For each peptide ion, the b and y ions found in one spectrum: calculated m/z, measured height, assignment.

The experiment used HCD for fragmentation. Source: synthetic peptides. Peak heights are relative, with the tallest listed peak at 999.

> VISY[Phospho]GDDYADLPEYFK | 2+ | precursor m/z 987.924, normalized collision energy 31
(147.113, 70) = y1+, (213.160, 240) = b2+, (294.181, 150) = y2+, (300.192, 80) = b3+, (457.245, 190) = y3+, (543.221, 20) = b4+, (586.287, 50) = y4+, (683.340, 999) = y5+, (715.270, 20) = b6+, (796.424, 310) = y6+,
(830.297, 40) = b7+, (911.451, 200) = y7+, (982.488, 240) = y8+, (993.360, 20) = b8+, (1145.551, 120) = y9+, (1179.424, 20) = b10+, (1260.578, 90) = y10+, (1292.508, 10) = b11+, (1375.605, 50) = y11+, (1432.627, 150) = y12+,
(1675.656, 20) = y13+, (1762.688, 40) = y14+

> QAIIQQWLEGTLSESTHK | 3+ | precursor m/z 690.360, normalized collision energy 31
(147.113, 180) = y1+, (200.103, 380) = b2+, (284.172, 200) = y2+, (313.187, 410) = b3+, (385.219, 50) = y3+, (401.209, 130) = y7++, (426.271, 90) = b4+, (472.251, 270) = y4+, (480.243, 150) = y9++, (544.765, 90) = y10++,
(554.330, 130) = b5+, (601.294, 290) = y5+, (682.388, 350) = b6+, (688.326, 869) = y6+, (694.346, 100) = y12++, (758.376, 140) = y13++, (801.410, 390) = y7+, (822.405, 180) = y14++, (868.468, 210) = b7+, (878.947, 70) = y15++,
(902.458, 250) = y8+, (935.489, 80) = y16++, (959.479, 999) = y9+, (1088.522, 919) = y10+, (1201.606, 450) = y11+, (1387.685, 200) = y12+

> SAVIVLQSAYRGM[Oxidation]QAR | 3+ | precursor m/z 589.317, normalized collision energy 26
(159.076, 130) = b2+, (258.145, 280) = b3+, (371.229, 110) = b4+, (449.222, 20) = y7++, (470.297, 60) = b5+, (484.740, 20) = y8++, (528.256, 100) = y9++, (583.381, 10) = b6+, (592.285, 240) = y10++, (648.828, 579) = y11++,
(698.362, 999) = y12++, (754.904, 839) = y13++, (804.438, 230) = y14++